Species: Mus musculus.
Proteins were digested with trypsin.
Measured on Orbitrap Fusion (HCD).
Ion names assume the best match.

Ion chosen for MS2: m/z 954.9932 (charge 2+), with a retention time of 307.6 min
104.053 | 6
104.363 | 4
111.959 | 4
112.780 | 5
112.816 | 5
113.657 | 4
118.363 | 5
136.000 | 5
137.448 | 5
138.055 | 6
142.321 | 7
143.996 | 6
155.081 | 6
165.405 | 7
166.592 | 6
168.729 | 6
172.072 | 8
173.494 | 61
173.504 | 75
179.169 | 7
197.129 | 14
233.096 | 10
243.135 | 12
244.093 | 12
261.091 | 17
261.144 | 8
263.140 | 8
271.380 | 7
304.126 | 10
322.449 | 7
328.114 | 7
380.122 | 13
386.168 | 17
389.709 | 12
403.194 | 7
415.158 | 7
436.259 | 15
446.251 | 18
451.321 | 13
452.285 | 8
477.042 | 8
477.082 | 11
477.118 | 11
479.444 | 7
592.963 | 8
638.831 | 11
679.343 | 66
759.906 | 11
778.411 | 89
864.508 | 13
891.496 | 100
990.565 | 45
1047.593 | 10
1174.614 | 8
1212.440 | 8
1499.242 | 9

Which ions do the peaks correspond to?
261.144 y2 +EI | 436.259 b1 +[+304.2071]-M | 679.343 b3 +NE | 778.411 b4 +V | 891.496 b5 +I | 990.565 b6 +V | 1047.593 b7 +G | 243.135 y2-H2O | 172.072 GN internal | 233.096 ME-CO internal | 244.093 NE internal | 261.091 ME internal | 386.168 VGND internal | 415.158 GNDQ internal | 104.053 immonium M

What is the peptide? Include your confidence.
[+304.2071]-MNEVIVGNDQLMEI (confidence 99%)

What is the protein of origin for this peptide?
Translation initiation factor eIF2B subunit gamma (Eif2b3, B1AUN2), residues 439 to 452.

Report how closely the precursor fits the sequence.
The mass error is +3.2 ppm, as the calculated m/z is 954.9901.